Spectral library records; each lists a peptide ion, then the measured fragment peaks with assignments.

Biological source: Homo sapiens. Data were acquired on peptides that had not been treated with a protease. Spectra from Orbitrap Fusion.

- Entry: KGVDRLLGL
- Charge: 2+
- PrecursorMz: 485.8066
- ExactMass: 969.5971
# m/z | Intensity | label
114.346 | 10 | 
118.799 | 10 | 
129.102 | 90 | 
131.890 | 11 | 
132.102 | 13 | y1
149.750 | 11 | 
155.575 | 11 | 
169.097 | 20 | b2-NH3
173.482 | 95 | 
180.654 | 13 | 
181.816 | 13 | 
184.211 | 13 | 
189.124 | 32 | y2
245.025 | 15 | 
264.359 | 15 | 
270.151 | 17 | b5-NH3++
377.750 | 38 | 
429.265 | 18 | 
436.664 | 20 | 
477.796 | 11 | 
490.655 | 21 | 
524.281 | 43 | 
571.393 | 73 | y5
641.409 | 20 | 
652.380 | 33 | b6-NH3
686.419 | 97 | y6
691.048 | 22 | 
729.426 | 82 | 
765.457 | 26 | b7-NH3
785.489 | 140 | y7
825.500 | 24 | 
842.510 | 999 | y8
953.578 | 71 | 
970.604 | 168 | precursor
//
ID confidence: almost certain, 99%